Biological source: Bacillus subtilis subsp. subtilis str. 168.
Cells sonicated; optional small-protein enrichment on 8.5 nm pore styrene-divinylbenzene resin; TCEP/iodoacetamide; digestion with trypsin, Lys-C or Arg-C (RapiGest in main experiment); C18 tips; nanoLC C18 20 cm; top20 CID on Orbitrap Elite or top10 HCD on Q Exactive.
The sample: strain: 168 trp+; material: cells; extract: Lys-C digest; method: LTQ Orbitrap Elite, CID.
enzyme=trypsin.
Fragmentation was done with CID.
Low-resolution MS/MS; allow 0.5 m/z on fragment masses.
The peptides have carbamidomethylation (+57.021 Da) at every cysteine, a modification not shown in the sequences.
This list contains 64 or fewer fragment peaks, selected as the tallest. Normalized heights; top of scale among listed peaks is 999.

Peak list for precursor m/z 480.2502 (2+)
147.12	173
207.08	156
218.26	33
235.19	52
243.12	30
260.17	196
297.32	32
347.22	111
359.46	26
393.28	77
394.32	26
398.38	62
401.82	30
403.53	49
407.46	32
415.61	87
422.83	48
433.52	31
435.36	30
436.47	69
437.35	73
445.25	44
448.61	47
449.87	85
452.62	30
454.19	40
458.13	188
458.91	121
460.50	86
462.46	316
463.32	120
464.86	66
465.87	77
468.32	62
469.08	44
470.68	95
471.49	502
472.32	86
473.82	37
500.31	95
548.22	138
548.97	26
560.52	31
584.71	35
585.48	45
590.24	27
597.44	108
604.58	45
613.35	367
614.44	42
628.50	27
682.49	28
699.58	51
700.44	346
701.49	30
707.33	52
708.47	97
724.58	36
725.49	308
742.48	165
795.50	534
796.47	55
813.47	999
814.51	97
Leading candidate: SFQHISLQ, probability 99%
PTMs: none; Molecular formula: C43H66N12O13; Mass error: -1.4 ppm; Matched intensity: 59%; Bond coverage: 6 of 7; Protein: Adenine deaminase (adeC, P39761); Position in protein: 570-577; Species: Bacillus subtilis; Observed mass: 958.486 Da; Order not fixed by the main ion series: S1-F2
Ion assignments: y(1) (147.12); a(2) (207.08); b(2) (235.19); y(2) (260.17); y(3) (347.22); y(4) (460.50); prec-18^2 (471.49); b(4) (500.31); y(5) (597.44); b(5) (613.35); b(5) iso1 (614.44); b(6) (700.44); b(6) iso1 (701.49); y(6)-17 (708.47); y(6) (725.49); b(7)-18 (795.50); b(7) (813.47); b(7) iso1 (814.51)